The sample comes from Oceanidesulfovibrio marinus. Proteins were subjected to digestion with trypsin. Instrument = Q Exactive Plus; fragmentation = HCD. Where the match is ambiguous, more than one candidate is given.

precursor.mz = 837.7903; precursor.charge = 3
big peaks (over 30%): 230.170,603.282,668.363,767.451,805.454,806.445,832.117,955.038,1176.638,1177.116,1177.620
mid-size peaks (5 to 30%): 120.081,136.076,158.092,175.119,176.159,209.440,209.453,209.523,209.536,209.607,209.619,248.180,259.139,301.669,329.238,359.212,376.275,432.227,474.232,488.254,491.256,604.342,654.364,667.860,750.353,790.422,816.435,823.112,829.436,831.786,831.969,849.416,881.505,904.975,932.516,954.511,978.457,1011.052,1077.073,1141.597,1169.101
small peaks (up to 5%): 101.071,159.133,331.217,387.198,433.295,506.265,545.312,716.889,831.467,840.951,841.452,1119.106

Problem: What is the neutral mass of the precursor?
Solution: It comes to 2510.349 Da, via (m/z − 1.00728) × 3.

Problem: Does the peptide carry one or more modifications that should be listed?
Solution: Yes (a TMT 6/10/11-plex tag on the N-terminus and a TMT 6/10/11-plex tag on K7).

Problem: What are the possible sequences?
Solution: [TMT6plex]-EEDFVEK[TMT6plex]PFTQVLSQTR
Match confidence: 0.99
Next best: -

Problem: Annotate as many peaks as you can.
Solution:
175.12: y1
491.26: y4
604.34: y5
831.47: y7
932.52: y8
1176.64: y10
767.45: y11(2+)
831.97: y12(2+)
881.51: y13(2+)
955.04: y14(2+)
1077.07: y16(2+)
359.21: b1
488.25: b2
603.28: b3
750.35: b4
849.42: b5
978.46: b6
668.36: b7(2+)
716.89: b8(2+)
790.42: b9(2+)
840.95: b10(2+)
904.98: b11(2+)
954.51: b12(2+)
1011.05: b13(2+)
158.09: y1-NH3
259.14: y2-NH3
387.20: y3-NH3
474.23: y4-NH3
331.22: a1
831.79: parent-H2O(3+)
832.12: parent-NH3(3+)
101.07: Imm-Q
120.08: Imm-F
230.17: tag ion
841.45: b10(2+) 13C

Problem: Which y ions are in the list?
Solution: y1, y4, y5, y7, y8, y10, y11, y12, y13, y14 and y16.

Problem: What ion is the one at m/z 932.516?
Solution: m/z 932.516 corresponds to y8, i.e. the last 8 residues (TQVLSQTR), charge 1+.

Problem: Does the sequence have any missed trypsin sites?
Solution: There are none.

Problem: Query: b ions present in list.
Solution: b1, b2, b3, b4, b5, b6, b7, b8, b9, b10, b11, b12 and b13.